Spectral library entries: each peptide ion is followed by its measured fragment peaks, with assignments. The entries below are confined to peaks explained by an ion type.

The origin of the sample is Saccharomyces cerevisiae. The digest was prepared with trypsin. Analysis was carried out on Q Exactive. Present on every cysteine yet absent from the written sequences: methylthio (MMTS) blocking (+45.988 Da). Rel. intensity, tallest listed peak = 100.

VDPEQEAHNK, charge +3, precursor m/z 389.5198
84.045, 20 immonium E-18;
84.081, 85 immonium K-17;
110.071, 28 immonium H;
129.102, 100 y1-18;
130.086, 15 y1-17;
147.112, 35 y1;
187.107, 31 a2;
215.102, 29 b2;
261.155, 26 y2;
476.724, 25 y8^2;
709.323, 14 y6-17;
726.346, 16 y6;
855.393, 16 y7
Assignment confidence: very strong, 99%